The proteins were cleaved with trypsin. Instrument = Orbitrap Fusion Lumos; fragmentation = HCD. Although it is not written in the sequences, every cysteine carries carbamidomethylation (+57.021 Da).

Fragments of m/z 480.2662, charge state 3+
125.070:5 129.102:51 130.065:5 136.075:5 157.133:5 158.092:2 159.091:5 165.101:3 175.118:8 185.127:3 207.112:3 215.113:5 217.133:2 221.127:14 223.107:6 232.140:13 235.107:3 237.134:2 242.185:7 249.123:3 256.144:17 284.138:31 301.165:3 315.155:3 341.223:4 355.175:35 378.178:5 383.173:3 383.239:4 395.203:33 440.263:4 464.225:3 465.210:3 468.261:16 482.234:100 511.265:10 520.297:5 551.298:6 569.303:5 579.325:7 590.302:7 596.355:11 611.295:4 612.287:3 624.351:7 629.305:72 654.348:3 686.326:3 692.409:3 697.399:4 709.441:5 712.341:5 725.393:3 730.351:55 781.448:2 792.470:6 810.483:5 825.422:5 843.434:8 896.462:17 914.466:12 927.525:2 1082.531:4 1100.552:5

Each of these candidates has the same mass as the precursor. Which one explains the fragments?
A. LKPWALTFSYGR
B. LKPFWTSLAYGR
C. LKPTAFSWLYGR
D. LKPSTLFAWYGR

A.

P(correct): 0.95
Peak annotations: 175.118 is y1, 232.140 is y2, 395.203 is y3, 482.234 is y4, 629.305 is y5, 315.155 is y5 2+, 730.351 is y6, 843.434 is y7, 914.466 is y8, 1100.552 is y9, 242.185 is b2, 596.355 is b5, 709.441 is b6, 810.483 is b7, 158.092 is y1-NH3, 215.113 is y2-NH3, 378.178 is y3-NH3, 464.225 is y4-H2O, 465.210 is y4-NH3, 611.295 is y5-H2O, 712.341 is y6-H2O, 825.422 is y7-H2O, 896.462 is y8-H2O, 1082.531 is y9-H2O, 590.302 is y10-H2O 2+, 654.348 is y11-H2O 2+, 579.325 is b5-NH3, 692.409 is b6-NH3, 792.470 is b7-H2O, 157.133 is int(AL-CO), 185.127 is int(AL), 207.112 is int(FS-CO), 221.127 is int(TF-CO), 235.107 is int(FS), 249.123 is int(TF), 256.144 is int(PW-CO), 284.138 is int(PW), 355.175 is int(PWA), 468.261 is int(PWAL), 569.303 is int(PWALT), 136.075 is Y immonium, 159.091 is W immonium